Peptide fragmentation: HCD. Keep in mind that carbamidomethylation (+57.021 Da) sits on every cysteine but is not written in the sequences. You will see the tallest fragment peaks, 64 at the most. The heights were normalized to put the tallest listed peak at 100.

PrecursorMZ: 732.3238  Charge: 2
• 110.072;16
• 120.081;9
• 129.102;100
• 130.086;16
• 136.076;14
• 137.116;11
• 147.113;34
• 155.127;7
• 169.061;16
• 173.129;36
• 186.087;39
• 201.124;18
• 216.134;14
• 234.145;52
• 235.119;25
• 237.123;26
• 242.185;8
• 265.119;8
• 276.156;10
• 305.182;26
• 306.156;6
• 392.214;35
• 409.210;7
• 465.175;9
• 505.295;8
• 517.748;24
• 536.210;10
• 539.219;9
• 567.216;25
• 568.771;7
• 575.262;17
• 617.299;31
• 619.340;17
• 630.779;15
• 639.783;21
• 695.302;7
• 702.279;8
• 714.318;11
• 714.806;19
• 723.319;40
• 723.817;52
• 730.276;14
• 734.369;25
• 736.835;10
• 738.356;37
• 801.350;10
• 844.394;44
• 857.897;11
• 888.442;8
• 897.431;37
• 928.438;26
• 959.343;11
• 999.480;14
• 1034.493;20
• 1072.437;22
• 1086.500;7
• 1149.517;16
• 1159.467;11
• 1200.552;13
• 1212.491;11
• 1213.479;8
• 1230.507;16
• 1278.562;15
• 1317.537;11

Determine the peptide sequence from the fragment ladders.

At charge 2+, a precursor m/z of 732.3238 gives a neutral mass of 1462.633 Da.

y series, read from the C-terminus, starting from water plus a proton (19.018):
y1 147.113: +128.095 = K
y2 234.145: +87.032 = S
y3 305.182: +71.037 = A
y4 392.214: +87.032 = S
y5 505.295: +113.081 = L/I
y6 619.340: +114.045 = N
y7 734.369: +115.029 = a mass that would fit D
y8 897.431: +163.062 = Y
y9 1034.493: +137.062 = H
y10 1149.517: +115.024 = D
y11 1278.562: +129.045 = E
Mass difference, last y ion to MH+: 185.08 = perhaps A + N, or G + Q (order unknown)

b ladder as read from the N-terminus, with a proton (1.007) as the base:
b2 186.087: +185.080 = perhaps A + N, or G + Q (order unknown)
b ion 567.216: +381.129 = a stretch that the mass alone does not identify
b ion 730.276: +163.060 = Y
b ion 959.343: +229.067 = perhaps D + N (order unknown)
b ion 1072.437: +113.094 = L/I
b ion 1159.467: +87.030 = S
b ion 1230.507: +71.040 = A
b ion 1317.537: +87.030 = S
The gap from the last b ion to the whole peptide (MH+, less water) is 128.09, which corresponds to K

These steps get as far as {185.080}EDHY{115.029}NLSASK, leaving the gaps open. Leu and Ile weigh the same, so both are written L.

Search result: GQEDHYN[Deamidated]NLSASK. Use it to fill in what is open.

GQ accounts for the 185.080 gap (calc. 185.080).
N[Deamidated] accounts for the 115.029 gap (calc. 115.027).
Its calculated mass is 1462.632 Da, and the precursor gives 1462.633.

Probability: 90%
Alternative assignments: GQEDHYNN[Deamidated]LSASK - 5%
Ions assigned under the best match:
110.072 → imm H
129.102 → y1-18
130.086 → y1-17
136.076 → imm Y
147.113 → y1
169.061 → b2-17
173.129 → LS-28 internal
186.087 → b2
201.124 → LS internal
216.134 → y2-18
234.145 → y2
305.182 → y3
392.214 → y4
505.295 → y5
517.748 → y9^2
539.219 → a5
567.216 → b5
575.262 → y10^2
619.340 → y6
630.779 → y11-18^2
639.783 → y11^2
695.302 → y12-17^2
702.279 → a6
723.319 → precursor-18^2
723.817 → precursor-17^2
730.276 → b6
734.369 → y7
897.431 → y8
959.343 → b8
1034.493 → y9
1072.437 → b9
1149.517 → y10
1159.467 → b10
1212.491 → b11-18
1213.479 → b11-17
1230.507 → b11
1278.562 → y11
1317.537 → b12